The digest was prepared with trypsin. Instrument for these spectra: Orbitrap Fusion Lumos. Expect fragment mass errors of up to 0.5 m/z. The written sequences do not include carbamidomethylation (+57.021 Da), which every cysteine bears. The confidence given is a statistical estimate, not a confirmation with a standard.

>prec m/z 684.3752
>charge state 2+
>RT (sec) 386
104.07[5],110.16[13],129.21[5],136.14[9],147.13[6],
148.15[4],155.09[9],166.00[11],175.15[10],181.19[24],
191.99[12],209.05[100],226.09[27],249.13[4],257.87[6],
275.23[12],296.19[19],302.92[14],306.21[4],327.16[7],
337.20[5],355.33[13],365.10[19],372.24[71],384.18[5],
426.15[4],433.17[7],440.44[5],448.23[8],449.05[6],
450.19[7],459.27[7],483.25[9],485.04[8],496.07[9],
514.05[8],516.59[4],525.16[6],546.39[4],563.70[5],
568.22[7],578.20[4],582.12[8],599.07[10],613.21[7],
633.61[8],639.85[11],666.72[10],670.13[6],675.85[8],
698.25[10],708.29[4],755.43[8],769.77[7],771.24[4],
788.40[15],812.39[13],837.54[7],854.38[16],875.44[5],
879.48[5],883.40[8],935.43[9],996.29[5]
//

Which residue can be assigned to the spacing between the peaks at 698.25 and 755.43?
The peaks are 57.18 apart, matching glycine (G) with residue mass 57.02.

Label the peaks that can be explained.
147.13 -> y1 +K, 275.23 -> y2 +K, 372.24 -> y3 +P, 698.25 -> y6 +VNL, 755.43 -> y7 +G, 854.38 -> y8 +V, 209.05 -> b2 +AH, 296.19 -> b3 +S, 514.05 -> b5 +SM, 613.21 -> b6 +V, 670.13 -> b7 +G, 883.40 -> b9 +VN, 996.29 -> b10 +L, 837.54 -> y8-NH3, 365.10 -> b4-H2O, 496.07 -> b5-H2O, 181.19 -> a2, 355.33 -> y3-NH3 or a4, 104.07 -> M immonium, 110.16 -> H immonium

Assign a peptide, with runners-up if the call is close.
AHSSMVGVNLPKK
Probability correct: 0.99
Lower-ranked matches: none close

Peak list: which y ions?
y1, y2, y3, y6, y7 and y8.